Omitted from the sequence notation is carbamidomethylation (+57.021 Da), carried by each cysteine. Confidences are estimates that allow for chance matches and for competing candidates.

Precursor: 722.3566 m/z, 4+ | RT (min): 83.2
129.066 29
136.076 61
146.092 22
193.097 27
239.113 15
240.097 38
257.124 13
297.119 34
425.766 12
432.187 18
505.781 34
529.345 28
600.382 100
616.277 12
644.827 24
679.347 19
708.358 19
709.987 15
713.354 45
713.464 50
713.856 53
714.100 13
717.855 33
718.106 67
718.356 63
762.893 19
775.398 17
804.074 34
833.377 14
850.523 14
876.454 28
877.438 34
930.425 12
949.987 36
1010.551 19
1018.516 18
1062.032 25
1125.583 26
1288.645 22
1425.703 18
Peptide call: QQGYSTVSHFNIVHYDCHLAAVRLA (confidence 0.99)
Mods: only the fixed ones
Molecular formula: C128H192N38O37S
Mass error: -2.0 ppm
Cleavages seen: 15 of 24
Measured neutral mass: 2885.397 Da
Cleavage: one end was not made by the enzyme
Order taken from the database: G3-Y4, S5-V7, N11-I12, A21-A25
Peak assignments:
- y6, 600.382
- precursor-NH3++++, 718.106
- precursor-NH3++++ isotope, 718.356
- imm. Y, 136.076
- y12++ isotope, 713.856
- y7, 713.464
- y12++, 713.354
- b2-NH3, 240.097
- y16++, 949.987
- y23+++, 877.438
- b3-NH3, 297.119
- y9++, 505.781
- y21+++, 804.074
- precursor-H2O++++, 717.855
- y15++, 876.454
- y5, 529.345
- y10, 1125.583
- y18++, 1062.032
- y11++, 644.827
- y11, 1288.645
- y13++, 762.893
- y18+++, 708.358
- y9, 1010.551
- y17+++, 679.347
- y12, 1425.703
- y17++, 1018.516
- b2-H2O, 239.113
- y8, 850.523
- b8-H2O, 833.377
- b2, 257.124
- y8++, 425.766
- b11-H2O++, 616.277
- b16-NH3++, 930.425

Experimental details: Peptides were produced with trypsin as the protease. Measured on Orbitrap Exploris 480 (HCD).